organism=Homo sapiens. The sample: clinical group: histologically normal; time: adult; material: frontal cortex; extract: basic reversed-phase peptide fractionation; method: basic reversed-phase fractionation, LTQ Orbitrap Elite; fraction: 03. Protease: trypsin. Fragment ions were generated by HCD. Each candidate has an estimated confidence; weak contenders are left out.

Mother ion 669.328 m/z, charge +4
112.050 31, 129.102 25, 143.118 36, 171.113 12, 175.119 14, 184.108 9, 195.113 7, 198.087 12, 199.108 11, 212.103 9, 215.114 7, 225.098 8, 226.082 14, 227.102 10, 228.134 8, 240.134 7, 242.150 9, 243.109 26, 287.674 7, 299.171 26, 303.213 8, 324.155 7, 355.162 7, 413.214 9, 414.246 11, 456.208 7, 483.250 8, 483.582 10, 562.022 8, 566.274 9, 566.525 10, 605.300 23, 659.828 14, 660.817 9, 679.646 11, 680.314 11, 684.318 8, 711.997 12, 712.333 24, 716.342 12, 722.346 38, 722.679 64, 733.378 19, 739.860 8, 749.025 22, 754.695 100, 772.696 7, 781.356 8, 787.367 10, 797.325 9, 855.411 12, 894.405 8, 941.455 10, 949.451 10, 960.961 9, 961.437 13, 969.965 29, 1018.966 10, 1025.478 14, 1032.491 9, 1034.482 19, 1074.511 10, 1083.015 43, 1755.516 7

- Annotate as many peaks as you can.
  303.213 -> y2+ +RK, 287.674 -> y4++ +RD, 605.300 -> y11++, 733.378 -> y13++ +QK, 855.411 -> y15++ +ED, 941.455 -> y17++ +TA, 969.965 -> y18++ +G, 1034.482 -> y19++ +E, 1083.015 -> y20++ +P, 722.346 -> y20+++, 754.695 -> y21+++ +P, 171.113 -> b2+ +AV, 299.171 -> b3+ +Q, 413.214 -> b4+ +N, 129.102 -> y1-H2O+, 960.961 -> y18-H2O++, 1025.478 -> y19-H2O++, 143.118 -> a2+, 184.108 -> int. NP-CO, 195.113 -> int. PP, 199.108 -> int. PE-CO, 212.103 -> int. NP, 215.114 -> int. QN-CO, 227.102 -> int. PE, 228.134 -> int. VQ, 243.109 -> int. QN, 324.155 -> int. PPE, 456.208 -> int. PEGTA, 722.679 -> y20+++ iso1

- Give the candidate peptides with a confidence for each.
    AVQNPPEGTAEDQKGGAAYTDRDRK [confident]